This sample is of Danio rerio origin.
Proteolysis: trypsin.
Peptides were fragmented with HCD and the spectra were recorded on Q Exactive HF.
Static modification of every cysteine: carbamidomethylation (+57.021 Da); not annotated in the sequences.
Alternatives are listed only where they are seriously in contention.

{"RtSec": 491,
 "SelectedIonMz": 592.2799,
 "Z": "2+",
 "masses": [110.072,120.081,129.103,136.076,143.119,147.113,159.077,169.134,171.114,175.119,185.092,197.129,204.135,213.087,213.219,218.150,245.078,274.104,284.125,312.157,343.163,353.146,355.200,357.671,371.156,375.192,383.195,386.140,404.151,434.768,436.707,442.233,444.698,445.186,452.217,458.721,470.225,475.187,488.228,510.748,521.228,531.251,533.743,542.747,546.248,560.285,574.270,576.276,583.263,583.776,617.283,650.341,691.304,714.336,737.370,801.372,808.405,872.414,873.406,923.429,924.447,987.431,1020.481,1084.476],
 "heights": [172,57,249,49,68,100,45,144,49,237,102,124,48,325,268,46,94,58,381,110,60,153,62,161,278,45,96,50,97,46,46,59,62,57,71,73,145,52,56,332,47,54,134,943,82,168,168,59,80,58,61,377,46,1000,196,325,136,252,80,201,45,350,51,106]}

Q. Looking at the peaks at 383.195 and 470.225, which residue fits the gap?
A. The distance between the peaks is 87.030, which fits the residue mass of serine (S), 87.032.

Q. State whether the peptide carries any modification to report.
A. Yes. Modification list: oxidation on M9.

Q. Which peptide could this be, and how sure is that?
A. VPDASPASM(+15.99)HR (0.99)

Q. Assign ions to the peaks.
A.
- imm H, 110.072
- int AS, 159.077
- a(2)+, 169.134
- y(1)+, 175.119
- int SP, 185.092
- b(2)+, 197.129
- int PD, 213.087
- int DAS, 274.104
- int PDA, 284.125
- b(3)+, 312.157
- int SPAS, 343.163
- a(4)+, 355.200
- y(6)++, 357.671
- int PDAS, 371.156
- b(4)+, 383.195
- y(8)++, 436.707
- a(5)+, 442.233
- b(5)-H2O+, 452.217
- b(5)+, 470.225
- y(10)-CH4SO++, 510.748
- y(10)-H2O++, 533.743
- y(10)++, 542.747
- y(4)+, 546.248
- p-CH4SO++, 560.285
- y(5)+, 617.283
- y(6)-CH4SO+, 650.341
- y(6)+, 714.336
- y(7)-CH4SO+, 737.370
- y(7)+, 801.372
- y(8)-CH4SO+, 808.405
- y(8)+, 872.414
- y(9)-CH4SO+, 923.429
- y(9)+, 987.431
- y(10)-CH4SO+, 1020.481
- y(10)+, 1084.476

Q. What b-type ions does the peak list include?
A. b2, b3, b4 and b5.